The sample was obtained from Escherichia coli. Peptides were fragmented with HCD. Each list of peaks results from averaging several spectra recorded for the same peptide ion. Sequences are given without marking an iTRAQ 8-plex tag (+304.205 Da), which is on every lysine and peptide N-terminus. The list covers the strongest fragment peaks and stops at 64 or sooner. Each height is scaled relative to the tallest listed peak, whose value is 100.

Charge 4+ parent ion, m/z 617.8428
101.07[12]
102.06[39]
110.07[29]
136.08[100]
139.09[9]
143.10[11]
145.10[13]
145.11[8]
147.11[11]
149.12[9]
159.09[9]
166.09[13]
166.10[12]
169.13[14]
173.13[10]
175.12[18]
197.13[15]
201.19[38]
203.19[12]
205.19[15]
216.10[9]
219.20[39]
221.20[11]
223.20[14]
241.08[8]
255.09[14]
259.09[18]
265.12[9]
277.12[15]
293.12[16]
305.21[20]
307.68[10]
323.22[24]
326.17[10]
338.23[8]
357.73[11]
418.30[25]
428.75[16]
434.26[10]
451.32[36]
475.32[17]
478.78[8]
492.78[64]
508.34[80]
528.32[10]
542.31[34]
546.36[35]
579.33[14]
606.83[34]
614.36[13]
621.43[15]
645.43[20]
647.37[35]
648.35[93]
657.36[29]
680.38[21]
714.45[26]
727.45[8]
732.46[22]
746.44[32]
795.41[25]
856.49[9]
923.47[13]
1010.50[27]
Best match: ATHIEQVETLYEELGK, confident
Modifications: only the fixed ones | Intensity explained: 51% | Bond coverage: 10 of 15 | From protein: UPF0250 protein YbeD (ybeD, P0A8J4) | Location: 64-79 | Taxon: Escherichia coli
Peak identities:
Imm-Q: 101.07
Imm-E: 102.06
Imm-H: 110.07
Imm-Y: 136.08
internal-EE-H2O: 241.08
internal-EE: 259.09
internal-YE-CO: 265.12
internal-YE: 293.12
whole tag: 305.21
b3++: 307.68
b5++: 428.75
y1: 451.32
b6++: 492.78
y2: 508.34
b7++: 542.31
b8++: 606.83
b3: 614.36
y3: 621.43
b9-H2O++: 648.35
b9++: 657.36
b4: 727.45
y4-H2O: 732.46
b5: 856.49